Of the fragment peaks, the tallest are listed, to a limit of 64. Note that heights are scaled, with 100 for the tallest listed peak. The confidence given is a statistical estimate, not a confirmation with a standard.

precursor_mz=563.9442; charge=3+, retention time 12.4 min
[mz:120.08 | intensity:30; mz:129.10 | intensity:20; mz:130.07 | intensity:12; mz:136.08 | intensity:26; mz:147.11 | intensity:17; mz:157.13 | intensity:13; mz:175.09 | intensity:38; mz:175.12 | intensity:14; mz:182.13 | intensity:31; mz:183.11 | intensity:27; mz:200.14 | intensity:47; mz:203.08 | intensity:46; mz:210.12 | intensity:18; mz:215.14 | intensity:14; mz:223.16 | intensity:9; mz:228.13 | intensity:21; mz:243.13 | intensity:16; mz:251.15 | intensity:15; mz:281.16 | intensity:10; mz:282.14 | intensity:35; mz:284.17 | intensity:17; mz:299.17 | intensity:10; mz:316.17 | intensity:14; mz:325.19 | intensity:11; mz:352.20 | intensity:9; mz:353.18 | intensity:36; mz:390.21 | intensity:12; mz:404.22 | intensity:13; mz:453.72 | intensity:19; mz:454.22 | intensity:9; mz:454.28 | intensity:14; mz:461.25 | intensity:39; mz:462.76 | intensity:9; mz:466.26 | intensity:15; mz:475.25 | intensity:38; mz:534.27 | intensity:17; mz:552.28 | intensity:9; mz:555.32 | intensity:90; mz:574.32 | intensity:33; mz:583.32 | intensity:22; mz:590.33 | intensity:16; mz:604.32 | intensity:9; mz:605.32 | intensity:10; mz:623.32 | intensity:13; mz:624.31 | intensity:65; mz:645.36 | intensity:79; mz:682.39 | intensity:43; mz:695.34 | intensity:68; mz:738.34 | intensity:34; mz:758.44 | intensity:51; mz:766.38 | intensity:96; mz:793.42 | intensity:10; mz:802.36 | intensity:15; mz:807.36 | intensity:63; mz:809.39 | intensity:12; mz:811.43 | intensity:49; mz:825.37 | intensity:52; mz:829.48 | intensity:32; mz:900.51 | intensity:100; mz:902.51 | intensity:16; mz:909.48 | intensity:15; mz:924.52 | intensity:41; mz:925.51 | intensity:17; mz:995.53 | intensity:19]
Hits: {"HIVDSADSVAAYAQSR": 0.99}
Monoisotopic mass: 1688.8118 Da
Share of listed intensity explained: 30%
Backbone bonds with an ion: 11 of 15
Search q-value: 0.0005
Observed mass: 1688.811 Da
Residues the ladder does not order: H1-I2, V3-S5, Q14-S15
Identified fragments: 766.38: y7 | 695.34: y6 | 624.31: y5 | 807.36: b8-H2O | 825.37: b8 | 461.25: y4 | 738.34: b7 | 136.08: immonium Y | 453.72: b9-H2O 2+ | 534.27: y10 2+ | 251.15: b2 | 175.12: y1 | 623.32: b6 | 390.21: y3 | 552.28: b5 | 223.16: a2
Probably co-isolated: QVAALAVAGAEK (2+), giving 147.11: y1 | 228.13: b2 | 299.17: b3 | 404.22: y4 | 475.25: y5 | 574.32: y6 | 645.36: y7 | 758.44: y8 | 900.51: y10

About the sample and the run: Cells grown in liquid culture; proteins loaded on SP3 beads, reduced, alkylated and trypsin-digested; peptides analysed by shotgun LC-MS/MS on a Q Exactive HF. Sample conditions: organism: unclassified Chromatiaceae bacterium; strain: isolate SS13; material: cells. Enzyme: trypsin. Instrument of acquisition: Q Exactive HF.